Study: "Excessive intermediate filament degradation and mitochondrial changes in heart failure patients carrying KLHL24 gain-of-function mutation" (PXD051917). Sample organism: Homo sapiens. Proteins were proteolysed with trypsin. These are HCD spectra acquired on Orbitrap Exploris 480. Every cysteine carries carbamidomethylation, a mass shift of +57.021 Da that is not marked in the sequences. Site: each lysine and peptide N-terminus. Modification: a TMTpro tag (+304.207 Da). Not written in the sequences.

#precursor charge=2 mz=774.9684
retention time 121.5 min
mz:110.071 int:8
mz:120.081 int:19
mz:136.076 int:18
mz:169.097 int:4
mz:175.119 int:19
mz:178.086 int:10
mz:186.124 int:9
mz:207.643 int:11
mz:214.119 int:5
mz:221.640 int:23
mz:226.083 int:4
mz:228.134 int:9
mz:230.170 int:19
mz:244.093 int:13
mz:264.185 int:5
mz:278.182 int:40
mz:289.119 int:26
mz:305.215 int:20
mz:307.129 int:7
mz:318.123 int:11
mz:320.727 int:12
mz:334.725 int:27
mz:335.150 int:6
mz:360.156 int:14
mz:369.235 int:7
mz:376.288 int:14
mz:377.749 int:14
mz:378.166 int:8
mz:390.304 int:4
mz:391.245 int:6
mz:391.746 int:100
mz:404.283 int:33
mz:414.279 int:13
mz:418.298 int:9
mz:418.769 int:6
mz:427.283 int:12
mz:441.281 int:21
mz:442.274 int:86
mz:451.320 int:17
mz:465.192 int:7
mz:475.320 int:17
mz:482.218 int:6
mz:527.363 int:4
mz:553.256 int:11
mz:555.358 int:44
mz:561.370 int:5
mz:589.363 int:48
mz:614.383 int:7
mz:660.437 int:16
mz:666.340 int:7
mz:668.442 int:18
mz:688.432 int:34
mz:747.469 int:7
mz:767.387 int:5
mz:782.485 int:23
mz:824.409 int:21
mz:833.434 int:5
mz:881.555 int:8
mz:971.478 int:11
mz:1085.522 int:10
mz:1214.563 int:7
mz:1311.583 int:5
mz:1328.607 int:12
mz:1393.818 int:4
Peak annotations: 451.320 = y1; 418.298 = b1; 390.304 = a1; 120.081 = F immonium; 305.215 = intact tag
Leading candidate: LSFFGLEK
Chance of being right: 50%
Not ruled out: none of these (confidence 50%)
Measured neutral mass: 1547.922 Da